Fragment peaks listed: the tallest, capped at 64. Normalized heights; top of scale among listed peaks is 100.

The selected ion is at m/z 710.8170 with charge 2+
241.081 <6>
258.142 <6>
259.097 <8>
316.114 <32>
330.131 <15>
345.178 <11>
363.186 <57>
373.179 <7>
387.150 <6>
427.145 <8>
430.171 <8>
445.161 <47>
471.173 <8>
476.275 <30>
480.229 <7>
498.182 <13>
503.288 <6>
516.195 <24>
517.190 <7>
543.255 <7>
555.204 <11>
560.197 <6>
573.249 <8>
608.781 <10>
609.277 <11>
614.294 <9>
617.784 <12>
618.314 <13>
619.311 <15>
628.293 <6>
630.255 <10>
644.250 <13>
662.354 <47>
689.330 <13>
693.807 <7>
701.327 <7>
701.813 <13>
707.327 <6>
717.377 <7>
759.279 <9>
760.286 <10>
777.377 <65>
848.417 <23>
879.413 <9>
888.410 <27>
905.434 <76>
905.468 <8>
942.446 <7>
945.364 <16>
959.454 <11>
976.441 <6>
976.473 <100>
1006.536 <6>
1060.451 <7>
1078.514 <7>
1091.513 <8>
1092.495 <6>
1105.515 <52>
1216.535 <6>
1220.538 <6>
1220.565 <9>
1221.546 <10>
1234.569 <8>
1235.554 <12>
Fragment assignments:
y3+ 363.186
y4+ 476.275
y5+ 662.354
y6+ 777.377
y7+ 905.434
y8+ 976.473
y9+ 1105.515
y10+ 1234.569
y10++ 617.784
b3+ 316.114
b4+ 445.161
b5+ 516.195
b6+ 644.250
b7+ 759.279
b8+ 945.364
y2-H2O+ 258.142
y3-H2O+ 345.178
y7-NH3+ 888.410
y8-NH3+ 959.454
y8-NH3++ 480.229
y10-H2O+ 1216.535
y10-H2O++ 608.781
y10-NH3++ 609.277
b4-H2O+ 427.145
b5-H2O+ 498.182
precursor-H2O++ 701.813
internal AEE 330.131
internal QDW 430.171
internal QDWI 543.255
What it could be:
1. DAEEAQDWISEK, 99%
Error: +2.8 ppm; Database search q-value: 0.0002; Measured neutral mass: 1419.619 Da

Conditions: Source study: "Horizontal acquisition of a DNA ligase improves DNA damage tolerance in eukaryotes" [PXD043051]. The sample under study is from Adineta vaga. Recorded for this sample: material: whole animal soluble protein extract. Cleaved with trypsin. Measurements were performed with timsTOF Pro as the instrument.